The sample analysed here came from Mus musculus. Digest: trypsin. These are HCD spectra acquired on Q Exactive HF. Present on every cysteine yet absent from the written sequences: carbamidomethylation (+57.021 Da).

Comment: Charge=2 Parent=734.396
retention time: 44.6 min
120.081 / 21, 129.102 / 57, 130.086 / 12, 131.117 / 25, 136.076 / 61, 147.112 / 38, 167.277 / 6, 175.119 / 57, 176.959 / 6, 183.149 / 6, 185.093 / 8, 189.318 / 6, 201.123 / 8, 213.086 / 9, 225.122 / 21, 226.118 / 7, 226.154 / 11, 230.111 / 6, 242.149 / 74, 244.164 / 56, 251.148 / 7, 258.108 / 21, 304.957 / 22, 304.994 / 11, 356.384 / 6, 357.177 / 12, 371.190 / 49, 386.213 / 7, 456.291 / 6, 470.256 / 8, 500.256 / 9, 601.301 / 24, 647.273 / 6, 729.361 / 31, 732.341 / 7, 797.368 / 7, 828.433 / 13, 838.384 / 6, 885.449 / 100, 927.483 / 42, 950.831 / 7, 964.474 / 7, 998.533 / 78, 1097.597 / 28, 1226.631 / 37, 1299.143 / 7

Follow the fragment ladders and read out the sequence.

The precursor appears at m/z 734.396 with charge 2+; its neutral mass is 1466.777 Da.

y ladder, read from the C-terminal end, beginning with water plus a proton (19.018):
y1 175.119: +156.101 = R
y? 386.213: +211.094 = a gap that could be N + P
y? 500.256: +114.043 = tentatively N, or G + G
y? 601.301: +101.045 = T
y? 729.361: +128.060 = Q
y? 828.433: +99.072 = V
y? 885.449: +57.016 = G
y? 998.533: +113.084 = L/I
y? 1097.597: +99.064 = V
y? 1226.631: +129.034 = E
Last y -> MH+ (whole peptide): 241.15 = a gap that could be L/I + Q

From a start of one proton (1.007), the b ions read from the N-terminal end:
b2 242.149: +241.142 = a gap that could be L/I + Q
b3 371.190: +129.041 = E
b4 470.256: +99.066 = V

The steps fix <241.142>EVLGVQT<114.043><211.094>R, where a mass stands for residues that they leave open. Leu and Ile weigh the same, so both are written L.

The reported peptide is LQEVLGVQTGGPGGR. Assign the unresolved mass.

241.142 = LQ (calculated 241.143)
114.043 = GG (calculated 114.043)
211.094 = PGG (calculated 211.096)
The peptide's calculated mass is 1466.784 Da.

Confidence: 99%
What each peak is: y1 at 175.119, b2-NH3 at 225.122, internal QT at 230.111, b2 at 242.149, internal QE at 258.108, internal QEV at 357.177, b3 at 371.190, y4 at 386.213, b4 at 470.256, y6 at 500.256, y7 at 601.301, y8 at 729.361, y9 at 828.433, y10 at 885.449, y11 at 998.533, y12 at 1097.597, y13 at 1226.631